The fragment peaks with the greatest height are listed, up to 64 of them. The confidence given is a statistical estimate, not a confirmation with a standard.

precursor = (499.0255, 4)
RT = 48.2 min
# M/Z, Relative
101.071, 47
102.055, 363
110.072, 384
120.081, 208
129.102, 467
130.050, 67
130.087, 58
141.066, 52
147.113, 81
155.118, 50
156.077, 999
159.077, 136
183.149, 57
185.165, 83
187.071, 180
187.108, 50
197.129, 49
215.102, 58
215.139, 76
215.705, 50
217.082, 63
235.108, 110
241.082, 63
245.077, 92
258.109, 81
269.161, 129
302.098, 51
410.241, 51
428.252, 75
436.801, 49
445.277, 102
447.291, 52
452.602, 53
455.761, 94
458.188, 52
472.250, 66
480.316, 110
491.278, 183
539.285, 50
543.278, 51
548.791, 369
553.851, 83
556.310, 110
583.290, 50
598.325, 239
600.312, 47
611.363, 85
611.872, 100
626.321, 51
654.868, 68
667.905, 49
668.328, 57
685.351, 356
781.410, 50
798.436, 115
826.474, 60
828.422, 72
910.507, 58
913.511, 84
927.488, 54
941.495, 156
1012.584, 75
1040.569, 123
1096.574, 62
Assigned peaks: y1 = 156.08 | y2 = 269.16 | y8 = 910.51 | y8^2 = 455.76 | y9^2 = 491.28 | y10 = 1096.57 | y10^2 = 548.79 | y11^2 = 598.33 | y12^2 = 654.87 | b4 = 428.25 | b5 = 556.31 | b6 = 685.35 | b7 = 798.44 | b4-H2O = 410.24 | b5-NH3 = 539.29 | b6-NH3 = 668.33 | b7-NH3 = 781.41 | internal AS-H2O = 141.07 | internal AS = 159.08 | internal DA = 187.07 | internal VD-CO = 187.11 | internal VD = 215.10 | internal SE = 217.08 | internal EQ = 258.11 | internal AEQE = 458.19 | internal SERV = 472.25 | Imm-Q = 101.07 | Imm-E = 102.06 | Imm-H = 110.07
Match: KVAEQELVDASERVGLLH - secure, 99%
Monoisotopic mass: 1992.0640 Da; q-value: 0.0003; Stretches of unproven order: K1-E4, S11-L16

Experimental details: Taxon: Siniperca chuatsi. Experimental condition: material: fermented fish (Chouguiyu); treatment: spontaneous fermentation; time: 8 days fermentation; extract: peptide extract (0.01 M HCl, ethanol deproteinised). Protease treatment was omitted before the peptides were measured. Fragmentation was carried out by HCD, with Q Exactive HF as the instrument.